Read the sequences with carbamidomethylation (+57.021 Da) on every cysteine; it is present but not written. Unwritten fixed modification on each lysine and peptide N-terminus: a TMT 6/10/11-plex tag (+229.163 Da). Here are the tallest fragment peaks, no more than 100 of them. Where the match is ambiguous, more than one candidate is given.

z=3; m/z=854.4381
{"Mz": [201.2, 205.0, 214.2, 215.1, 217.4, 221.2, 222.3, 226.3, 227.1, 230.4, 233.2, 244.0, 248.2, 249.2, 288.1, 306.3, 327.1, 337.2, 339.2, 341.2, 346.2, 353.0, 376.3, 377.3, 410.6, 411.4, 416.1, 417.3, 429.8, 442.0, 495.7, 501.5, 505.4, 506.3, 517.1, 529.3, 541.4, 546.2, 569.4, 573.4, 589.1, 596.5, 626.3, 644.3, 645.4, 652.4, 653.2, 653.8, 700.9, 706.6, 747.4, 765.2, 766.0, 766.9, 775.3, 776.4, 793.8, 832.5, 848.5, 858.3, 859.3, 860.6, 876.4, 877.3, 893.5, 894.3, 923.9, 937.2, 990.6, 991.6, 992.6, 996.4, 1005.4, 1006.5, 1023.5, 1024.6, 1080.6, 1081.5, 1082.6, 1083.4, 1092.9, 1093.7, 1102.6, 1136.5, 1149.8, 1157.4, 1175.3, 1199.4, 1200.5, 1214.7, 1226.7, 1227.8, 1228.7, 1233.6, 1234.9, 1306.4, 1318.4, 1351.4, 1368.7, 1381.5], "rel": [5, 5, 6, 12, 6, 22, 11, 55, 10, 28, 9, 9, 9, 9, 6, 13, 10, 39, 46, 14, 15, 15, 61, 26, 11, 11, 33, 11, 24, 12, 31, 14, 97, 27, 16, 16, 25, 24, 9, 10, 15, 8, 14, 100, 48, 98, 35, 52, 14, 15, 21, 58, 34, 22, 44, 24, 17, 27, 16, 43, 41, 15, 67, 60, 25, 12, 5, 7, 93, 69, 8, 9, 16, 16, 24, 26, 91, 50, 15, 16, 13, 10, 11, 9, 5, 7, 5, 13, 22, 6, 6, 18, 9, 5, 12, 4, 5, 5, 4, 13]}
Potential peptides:
1. DALDMTFGFTDQPQLFEK (very high)
Mods: only the fixed ones
Formula: C111[13C]8H179N23[15N]2O35S
Backbone bonds with an ion: 14 of 17
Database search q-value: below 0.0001
Source protein: Protein disulfide-isomerase A2 (Pdia2, D3Z6P0)
Measured neutral mass: 2560.292 Da
Stretches of unproven order: D1-A2, F9-T10, D11-Q12
Peak assignments: 376.3 -> y1 | 416.1 -> b2 | 505.4 -> y2 | 506.3 -> y2+i | 529.3 -> b3 | 626.3 -> b4-18 | 644.3 -> b4 | 645.4 -> b4+i | 652.4 -> y3 | 653.2 -> y3+i | 747.4 -> y4-18 or a5 | 765.2 -> y4 | 775.3 -> b5 | 776.4 -> b5+i | 858.3 -> b6-18 | 876.4 -> b6 | 893.5 -> y5 | 990.6 -> y6 | 991.6 -> y6+i | 1005.4 -> b7-18 | 1023.5 -> b7 | 1080.6 -> b8 | 1081.5 -> b8+i | 1233.6 -> y8

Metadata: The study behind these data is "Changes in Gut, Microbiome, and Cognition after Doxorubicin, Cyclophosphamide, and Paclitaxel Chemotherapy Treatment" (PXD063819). Organism of origin: Mus musculus. Proteins were proteolysed with trypsin. Spectrometer: Orbitrap Eclipse. Fragment tolerance: 0.5 m/z.